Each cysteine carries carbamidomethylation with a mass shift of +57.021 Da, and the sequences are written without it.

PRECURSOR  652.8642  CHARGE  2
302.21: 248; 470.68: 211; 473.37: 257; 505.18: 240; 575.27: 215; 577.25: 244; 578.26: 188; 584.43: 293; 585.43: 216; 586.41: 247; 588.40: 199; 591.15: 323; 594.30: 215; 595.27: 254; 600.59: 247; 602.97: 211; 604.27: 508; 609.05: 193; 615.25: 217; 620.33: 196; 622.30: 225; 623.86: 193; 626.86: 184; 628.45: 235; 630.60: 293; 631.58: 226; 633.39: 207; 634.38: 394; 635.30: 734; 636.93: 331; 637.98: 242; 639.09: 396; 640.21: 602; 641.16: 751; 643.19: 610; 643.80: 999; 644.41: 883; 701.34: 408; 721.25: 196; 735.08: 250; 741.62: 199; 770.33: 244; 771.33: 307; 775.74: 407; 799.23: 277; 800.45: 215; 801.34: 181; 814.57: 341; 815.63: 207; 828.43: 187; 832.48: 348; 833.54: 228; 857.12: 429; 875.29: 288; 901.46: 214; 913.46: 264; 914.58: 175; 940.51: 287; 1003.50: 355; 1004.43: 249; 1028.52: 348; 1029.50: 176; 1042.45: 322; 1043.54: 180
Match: YLTLLDLSNPR
ID confidence: 99%
PTMs: none | Calculated monoisotopic mass: 1303.7136 Da | Precursor mass error: +0.2 ppm | Bond coverage: 4 of 10 | Protein match: Leucine-rich repeat-containing N-terminal plant-type domain-containing protein (KP509_21G032700, A0A8T2S8T3) | Observed mass: 1303.714 Da
Labelled peaks:
302.21: 248 ?; 470.68: 211 ?; 473.37: 257 y4 or b4-18; 505.18: 240 ?; 575.27: 215 ?; 577.25: 244 ?; 578.26: 188 ?; 584.43: 293 ?; 585.43: 216 ?; 586.41: 247 y5 or b5-18; 588.40: 199 ?; 591.15: 323 ?; 594.30: 215 ?; 595.27: 254 ?; 600.59: 247 ?; 602.97: 211 ?; 604.27: 508 b5; 609.05: 193 ?; 615.25: 217 ?; 620.33: 196 ?; 622.30: 225 ?; 623.86: 193 ?; 626.86: 184 ?; 628.45: 235 ?; 630.60: 293 ?; 631.58: 226 ?; 633.39: 207 ?; 634.38: 394 ?; 635.30: 734 ?; 636.93: 331 ?; 637.98: 242 ?; 639.09: 396 ?; 640.21: 602 ?; 641.16: 751 ?; 643.19: 610 ?; 643.80: 999 p-18(2+); 644.41: 883 ?; 701.34: 408 y6; 721.25: 196 ?; 735.08: 250 ?; 741.62: 199 ?; 770.33: 244 ?; 771.33: 307 ?; 775.74: 407 ?; 799.23: 277 ?; 800.45: 215 ?; 801.34: 181 ?; 814.57: 341 y7; 815.63: 207 y7 iso1; 828.43: 187 ?; 832.48: 348 b7; 833.54: 228 b7 iso1; 857.12: 429 ?; 875.29: 288 ?; 901.46: 214 b8-18; 913.46: 264 ?; 914.58: 175 ?; 940.51: 287 ?; 1003.50: 355 ?; 1004.43: 249 ?; 1028.52: 348 y9; 1029.50: 176 y9 iso1; 1042.45: 322 ?; 1043.54: 180 ?

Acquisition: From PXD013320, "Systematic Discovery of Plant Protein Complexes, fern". Species sampled: Ceratopteris richardii. The sample: run type: fraction series; material: frond extract; extract: native extract, size exclusion chromatography. Proteolysis: trypsin. Note that the instrument was Orbitrap Fusion. The fragment scans are low resolution (about ±0.5 m/z).